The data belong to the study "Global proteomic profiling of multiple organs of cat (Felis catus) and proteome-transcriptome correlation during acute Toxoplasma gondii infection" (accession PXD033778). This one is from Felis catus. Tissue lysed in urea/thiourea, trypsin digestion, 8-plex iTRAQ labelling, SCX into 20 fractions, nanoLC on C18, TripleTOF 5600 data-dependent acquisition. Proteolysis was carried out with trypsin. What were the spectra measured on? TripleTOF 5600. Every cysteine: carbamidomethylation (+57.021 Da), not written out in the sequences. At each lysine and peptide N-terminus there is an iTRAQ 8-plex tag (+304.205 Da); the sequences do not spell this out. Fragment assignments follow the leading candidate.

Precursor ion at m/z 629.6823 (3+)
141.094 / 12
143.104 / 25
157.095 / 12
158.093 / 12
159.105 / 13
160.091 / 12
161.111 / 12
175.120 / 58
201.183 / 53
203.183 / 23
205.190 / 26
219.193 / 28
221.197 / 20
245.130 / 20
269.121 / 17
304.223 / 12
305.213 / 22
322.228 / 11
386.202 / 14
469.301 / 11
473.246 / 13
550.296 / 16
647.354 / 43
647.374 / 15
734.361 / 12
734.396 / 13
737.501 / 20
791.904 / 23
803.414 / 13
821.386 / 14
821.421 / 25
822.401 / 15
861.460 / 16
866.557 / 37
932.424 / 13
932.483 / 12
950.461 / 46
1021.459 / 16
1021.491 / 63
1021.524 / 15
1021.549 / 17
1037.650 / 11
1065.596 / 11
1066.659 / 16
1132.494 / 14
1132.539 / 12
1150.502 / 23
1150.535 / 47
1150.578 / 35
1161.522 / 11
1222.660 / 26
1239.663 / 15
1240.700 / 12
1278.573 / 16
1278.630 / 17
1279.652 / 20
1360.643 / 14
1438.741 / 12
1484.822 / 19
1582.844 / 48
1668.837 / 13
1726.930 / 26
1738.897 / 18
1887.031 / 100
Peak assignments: 175.120 (y1); 550.296 (y4); 647.354 (y5); 734.396 (y6); 821.421 (y7); 950.461 (y8); 1021.491 (y9); 1150.535 (y10); 737.501 (b1); 866.557 (b2); 469.301 (b3++); 1240.700 (b6); 1484.822 (b8); 158.093 (y1-NH3); 386.202 (y3-NH3); 803.414 (y7-H2O); 1132.539 (y10-H2O); 305.213 (whole tag)
Peptide call: KEAESSPFVER [99%]
Modifications: only the fixed ones
Molecular formula: C69[13C]14H135N21[15N]2O26
Precursor error: -5.7 ppm
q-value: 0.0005
From protein: Histidine kinase/HSP90-like ATPase domain-containing protein (HSP90B1, A0ABI7Y6C6)
Taxon: Felis catus
Precursor neutral mass: 1886.025 Da
Order not shown by the fragments: V9-E10